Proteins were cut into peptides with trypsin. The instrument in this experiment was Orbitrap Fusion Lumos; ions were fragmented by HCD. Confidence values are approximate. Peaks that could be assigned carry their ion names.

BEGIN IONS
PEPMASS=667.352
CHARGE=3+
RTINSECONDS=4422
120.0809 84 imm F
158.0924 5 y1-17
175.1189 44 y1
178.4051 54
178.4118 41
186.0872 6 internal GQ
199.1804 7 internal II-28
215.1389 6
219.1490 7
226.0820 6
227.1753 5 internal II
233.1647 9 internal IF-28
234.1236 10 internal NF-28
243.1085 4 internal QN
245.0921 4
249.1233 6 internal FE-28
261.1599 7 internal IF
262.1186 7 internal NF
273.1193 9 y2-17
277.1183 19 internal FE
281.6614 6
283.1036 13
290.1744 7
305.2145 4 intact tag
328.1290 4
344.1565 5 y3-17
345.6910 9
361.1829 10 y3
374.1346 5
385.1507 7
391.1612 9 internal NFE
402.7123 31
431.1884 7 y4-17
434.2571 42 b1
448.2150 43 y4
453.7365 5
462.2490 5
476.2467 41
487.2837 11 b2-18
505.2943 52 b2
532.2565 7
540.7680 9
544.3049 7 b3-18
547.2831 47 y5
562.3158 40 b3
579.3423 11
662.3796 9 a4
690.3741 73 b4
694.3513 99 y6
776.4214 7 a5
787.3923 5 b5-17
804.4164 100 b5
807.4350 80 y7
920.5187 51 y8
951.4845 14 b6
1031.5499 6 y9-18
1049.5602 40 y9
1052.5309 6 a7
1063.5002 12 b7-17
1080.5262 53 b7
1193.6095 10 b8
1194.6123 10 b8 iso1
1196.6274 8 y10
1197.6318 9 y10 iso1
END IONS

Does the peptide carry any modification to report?
Yep: a TMTpro tag on the N-terminus.

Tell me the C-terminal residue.
Arginine, i.e. R.

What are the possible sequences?
(+304.21)-EAGQNFEIIFVSADR (99%)

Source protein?
Nucleoredoxin (NXN, Q6DKJ4), residues 224 to 238.